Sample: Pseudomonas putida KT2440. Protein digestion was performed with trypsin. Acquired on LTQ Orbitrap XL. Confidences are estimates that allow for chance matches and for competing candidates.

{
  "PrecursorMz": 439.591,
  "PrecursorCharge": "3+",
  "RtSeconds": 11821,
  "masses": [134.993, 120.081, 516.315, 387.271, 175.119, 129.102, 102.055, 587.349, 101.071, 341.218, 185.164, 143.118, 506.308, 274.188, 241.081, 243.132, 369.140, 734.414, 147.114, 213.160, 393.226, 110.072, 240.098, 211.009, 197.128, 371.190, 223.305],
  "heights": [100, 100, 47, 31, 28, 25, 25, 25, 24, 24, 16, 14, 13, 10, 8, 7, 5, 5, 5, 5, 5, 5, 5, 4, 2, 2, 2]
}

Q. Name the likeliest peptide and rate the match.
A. IVQLEFAELVR
Est. probability: 99%

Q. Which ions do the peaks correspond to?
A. 101.071 (imm(Q)), 102.055 (imm(E)), 120.081 (imm(F)), 175.119 (y1), 185.164 (a2), 213.160 (b2), 243.132 (internal LE), 274.188 (y2), 341.218 (b3), 371.190 (internal QLE), 387.271 (y3), 516.315 (y4), 587.349 (y5), 734.414 (y6)